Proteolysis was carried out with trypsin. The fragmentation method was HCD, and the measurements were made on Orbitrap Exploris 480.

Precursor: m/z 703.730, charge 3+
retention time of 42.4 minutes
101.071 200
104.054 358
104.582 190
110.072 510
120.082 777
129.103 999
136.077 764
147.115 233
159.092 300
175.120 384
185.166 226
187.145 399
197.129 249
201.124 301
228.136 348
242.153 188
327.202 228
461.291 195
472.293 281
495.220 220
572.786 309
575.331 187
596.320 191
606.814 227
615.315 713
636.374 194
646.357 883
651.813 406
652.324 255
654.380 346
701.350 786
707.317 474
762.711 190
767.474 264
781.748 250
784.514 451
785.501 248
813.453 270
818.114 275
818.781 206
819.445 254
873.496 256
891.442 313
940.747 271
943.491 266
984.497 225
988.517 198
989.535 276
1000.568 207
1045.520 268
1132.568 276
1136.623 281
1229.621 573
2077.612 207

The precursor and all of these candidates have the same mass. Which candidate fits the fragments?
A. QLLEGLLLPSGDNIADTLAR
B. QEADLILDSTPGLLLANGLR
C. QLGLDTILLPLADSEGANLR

Best fit: A
b and y ion matches: 12 for A, 1 for B and 3 for C.

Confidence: 0.99
Fragment matches: [(101.071, "a1"), (175.120, "y1"), (242.153, "b2"), (615.315, "y12^2"), (636.374, "b6-H2O"), (646.357, "y6"), (654.380, "b6"), (767.474, "b7"), (813.453, "y16^2"), (873.496, "y8"), (988.517, "y9"), (1045.520, "y10"), (1132.568, "y11"), (1229.621, "y12")]